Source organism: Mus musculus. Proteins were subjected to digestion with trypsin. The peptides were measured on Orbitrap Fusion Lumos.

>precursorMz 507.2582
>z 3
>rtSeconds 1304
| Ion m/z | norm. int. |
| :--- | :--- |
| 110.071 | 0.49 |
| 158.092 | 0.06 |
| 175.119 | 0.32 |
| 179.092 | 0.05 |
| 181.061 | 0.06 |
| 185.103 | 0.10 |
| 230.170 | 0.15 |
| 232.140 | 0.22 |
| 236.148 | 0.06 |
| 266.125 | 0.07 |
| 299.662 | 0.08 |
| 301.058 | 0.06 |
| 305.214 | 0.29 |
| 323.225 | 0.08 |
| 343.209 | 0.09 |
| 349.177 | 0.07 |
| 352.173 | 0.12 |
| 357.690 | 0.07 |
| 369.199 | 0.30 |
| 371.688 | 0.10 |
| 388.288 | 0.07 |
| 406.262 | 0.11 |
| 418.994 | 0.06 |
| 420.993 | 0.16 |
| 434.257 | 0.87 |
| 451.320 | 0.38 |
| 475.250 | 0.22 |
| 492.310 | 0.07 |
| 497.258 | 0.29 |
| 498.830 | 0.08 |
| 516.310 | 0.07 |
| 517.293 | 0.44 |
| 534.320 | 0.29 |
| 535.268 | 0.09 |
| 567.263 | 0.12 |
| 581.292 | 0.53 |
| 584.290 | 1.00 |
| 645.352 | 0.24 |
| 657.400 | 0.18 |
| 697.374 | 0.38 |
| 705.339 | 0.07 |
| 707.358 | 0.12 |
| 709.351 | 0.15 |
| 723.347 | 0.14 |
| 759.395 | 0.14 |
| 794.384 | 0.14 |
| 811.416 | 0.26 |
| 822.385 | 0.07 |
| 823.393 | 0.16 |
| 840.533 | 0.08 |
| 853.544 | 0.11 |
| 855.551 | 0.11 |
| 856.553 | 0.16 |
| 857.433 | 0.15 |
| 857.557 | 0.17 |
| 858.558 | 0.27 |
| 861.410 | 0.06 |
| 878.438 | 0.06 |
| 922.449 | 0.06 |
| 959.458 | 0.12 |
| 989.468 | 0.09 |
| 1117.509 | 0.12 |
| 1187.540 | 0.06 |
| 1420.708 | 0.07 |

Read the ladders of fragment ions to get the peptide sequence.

Precursor m/z = 507.2582, charge = 3+, neutral mass = 1518.753 Da.

The y ions, taken from the C-terminus, build up from water plus a proton (19.018):
y1 175.119: +156.101 = R
y2 232.140: +57.021 = G
y3 369.199: +137.059 = H
y4 497.258: +128.059 = Q
y5 584.290: +87.032 = S
y6 697.374: +113.084 = L/I
y7 811.416: +114.042 = N
Between the last y ion and the whole peptide (MH+): 708.34 = a gap, not read here

From the N-terminus, the b series, with one proton (1.007) as its origin:
b1 434.257: +433.250 = E with the terminal +304.21
b2 581.292: +147.035 = M(+15.99)
b3 709.351: +128.059 = Q
b4 823.393: +114.042 = N

The match is [TMTpro]-EM[Oxidation]QNLSQHGR (calculated mass 1518.753 Da). Caveat: nothing in these steps tells L from I.

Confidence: 0.99
Fragment matches: y(1) at 175.119 | y(2) at 232.140 | y(3) at 369.199 | y(3)++ at 185.103 | y(4) at 497.258 | y(5) at 584.290 | y(6) at 697.374 | y(7) at 811.416 | b(1) at 434.257 | b(2) at 581.292 | b(3) at 709.351 | b(4) at 823.393 | y(1)-NH3 at 158.092 | y(3)-NH3 at 352.173 | y(5)-NH3 at 567.263 | y(7)-NH3 at 794.384 | y(8)-NH3 at 922.449 | b(2)-CH4SO at 517.293 | b(3)-CH4SO at 645.352 | b(4)-CH4SO at 759.395 | a(1) at 406.262 | internal-QH at 266.125 | imm(H) at 110.071 | whole tag at 305.214